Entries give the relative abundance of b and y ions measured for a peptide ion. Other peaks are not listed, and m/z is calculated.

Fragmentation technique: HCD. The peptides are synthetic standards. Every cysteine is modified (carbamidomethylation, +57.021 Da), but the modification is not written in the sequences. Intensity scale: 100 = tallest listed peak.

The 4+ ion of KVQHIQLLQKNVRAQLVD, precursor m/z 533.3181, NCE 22
134.045 27.9 (y1)
233.113 9.3 (y2)
529.326 23.3 (b13^3)
595.692 14.0 (b15^3)
633.386 100.0 (b16^3)
666.409 44.2 (b17^3)

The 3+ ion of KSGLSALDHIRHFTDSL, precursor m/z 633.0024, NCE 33
110.071 89.3 (immonium H)
132.102 67.8 (y1)
216.134 25.0 (b2)
219.134 100.0 (y2)
334.161 7.1 (y3)
386.240 7.1 (b4)
435.209 7.1 (y4)
455.243 21.4 (b9^2)
473.272 7.1 (b5)
544.309 17.9 (b6)
563.294 57.1 (y9^2)
582.277 7.1 (y5)
589.836 14.3 (b11^2)
620.807 7.1 (y10^2)
658.365 28.6 (b12^2)
677.349 10.7 (y11^2)
712.868 14.3 (y12^2)
719.336 17.9 (y6)
731.899 17.9 (b13^2)
756.384 35.7 (y13^2)
772.420 39.3 (b8)
812.926 7.1 (y14^2)
839.937 35.7 (b15^2)
841.436 46.4 (y15^2)
875.437 50.0 (y7)
883.453 10.7 (b16^2)
884.952 92.9 (y16^2)
909.479 7.1 (b9)
988.521 25.0 (y8)
1125.580 25.0 (y9)
1240.607 14.3 (y10)
1353.691 3.6 (y11)

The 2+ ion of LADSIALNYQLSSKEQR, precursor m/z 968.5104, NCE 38
175.119 26.0 (y1)
185.128 63.0 (b2)
300.155 42.0 (b3)
303.178 57.0 (y2)
387.187 71.0 (b4)
432.220 19.0 (y3)
500.271 14.0 (b5)
560.315 11.0 (y4)
569.796 2.0 (y9^2)
571.309 11.0 (b6)
626.818 4.0 (y10^2)
647.347 23.0 (y5)
683.360 3.0 (y11^2)
734.379 58.0 (y6)
847.463 49.0 (y7)
975.522 51.0 (y8)
1138.585 68.0 (y9)
1252.628 100.0 (y10)
1365.712 60.0 (y11)
1376.706 7.0 (b13)
1436.749 79.0 (y12)
1549.833 4.0 (y13)

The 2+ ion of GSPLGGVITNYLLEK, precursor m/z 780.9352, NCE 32
145.061 2.0 (b2)
147.113 8.0 (y1)
242.114 14.0 (b3)
276.155 11.0 (y2)
355.198 7.0 (b4)
389.239 17.0 (y3)
412.219 8.0 (b5)
469.241 4.0 (b6)
502.324 14.0 (y4)
568.309 7.0 (b7)
660.382 2.0 (y12^2)
665.387 13.0 (y5)
681.393 1.0 (b8)
708.909 54.0 (y13^2)
752.424 3.0 (y14^2)
779.430 12.0 (y6)
880.477 40.0 (y7)
993.562 59.0 (y8)
1092.630 14.0 (y9)
1149.651 29.0 (y10)
1206.673 100.0 (y11)
1319.757 23.0 (y12)
1416.810 2.0 (y13)

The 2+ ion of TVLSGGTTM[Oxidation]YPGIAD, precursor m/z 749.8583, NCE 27
134.045 15.0 (y1)
201.123 50.0 (b2)
205.082 62.0 (y2)
314.207 16.0 (b3)
401.239 5.0 (b4)
472.240 100.0 (y5)
616.330 6.0 (b7)
635.304 24.0 (y6)
717.378 6.0 (b8)
864.413 16.0 (b9)
1027.476 35.0 (b10)
1181.551 34.0 (b12)
1294.635 9.0 (b13)

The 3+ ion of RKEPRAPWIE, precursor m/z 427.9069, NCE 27
148.060 27.0 (y1)
261.145 5.0 (y2)
369.722 1.0 (b6^2)
414.246 4.0 (b3)
418.248 2.0 (b7^2)
511.288 100.0 (b8^2)
567.830 47.0 (b9^2)

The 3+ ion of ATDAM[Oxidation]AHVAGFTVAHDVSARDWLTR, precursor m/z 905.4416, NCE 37
173.092 7.0 (b2)
175.119 44.0 (y1)
276.167 5.0 (y2)
288.119 23.0 (b3)
359.156 16.0 (b4)
506.192 8.0 (b5)
552.301 29.0 (y9^2)
575.330 55.0 (y4)
609.815 5.0 (y10^2)
678.344 9.0 (y11^2)
690.357 10.0 (y5)
713.863 10.0 (y12^2)
714.288 7.0 (b7)
813.921 11.0 (y14^2)
887.455 13.0 (y15^2)
915.966 37.0 (y16^2)
951.484 100.0 (y17^2)
1001.019 53.0 (y18^2)
1069.548 27.0 (y19^2)
1103.596 15.0 (y9)
1105.067 23.0 (y20^2)
1178.584 5.0 (y21^2)
1218.623 6.0 (y10)

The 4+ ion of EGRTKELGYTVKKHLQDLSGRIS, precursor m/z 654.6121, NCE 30
407.725 66.7 (b7^2)
517.767 66.7 (b9^2)
519.289 66.7 (y5)
563.304 66.7 (y10^2)
580.997 66.7 (b15^3)
601.336 66.7 (y16^3)
623.683 66.7 (b16^3)
627.352 33.3 (y11^2)
632.373 66.7 (y6)
639.030 33.3 (y17^3)
662.025 66.7 (b17^3)
691.399 100.0 (y12^2)
699.720 33.3 (b18^3)
701.358 33.3 (b6)
740.933 66.7 (y13^2)
747.400 100.0 (y7)
791.457 100.0 (y14^2)
872.989 33.3 (y15^2)
875.458 100.0 (y8)
901.500 100.0 (y16^2)

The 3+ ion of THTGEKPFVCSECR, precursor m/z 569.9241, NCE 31
175.119 7.0 (y1)
239.114 100.0 (b2)
335.150 7.0 (y2)
340.162 11.0 (b3)
356.131 5.0 (y5^2)
376.190 3.0 (b7^2)
405.665 2.0 (y6^2)
449.725 5.0 (b8^2)
464.192 6.0 (y3)
499.259 8.0 (b9^2)
526.226 5.0 (b5)
527.726 18.0 (y8^2)
551.224 25.0 (y4)
579.274 2.0 (b10^2)
591.773 17.0 (y9^2)
654.321 5.0 (b6)
656.295 2.0 (y10^2)
684.805 23.0 (y11^2)
711.255 58.0 (y5)
735.329 97.0 (y12^2)
751.373 1.0 (b7)
810.323 30.0 (y6)
898.442 2.0 (b8)
957.392 13.0 (y7)
1054.444 76.0 (y8)
1182.539 1.0 (y9)

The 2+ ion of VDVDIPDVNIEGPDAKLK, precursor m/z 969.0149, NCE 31
147.113 3.0 (y1)
215.103 44.0 (b2)
260.197 4.0 (y2)
314.171 11.0 (b3)
388.292 4.0 (y3)
429.198 100.0 (b4)
459.329 10.0 (y4)
542.282 17.0 (b5)
592.338 3.0 (y11^2)
671.409 7.0 (y6)
698.378 31.0 (y13^2)
728.430 26.0 (y7)
754.920 9.0 (y14^2)
857.473 16.0 (y8)
861.967 2.0 (y16^2)
970.557 11.0 (y9)
1084.600 15.0 (y10)
1183.668 9.0 (y11)
1298.695 5.0 (y12)
1395.748 72.0 (y13)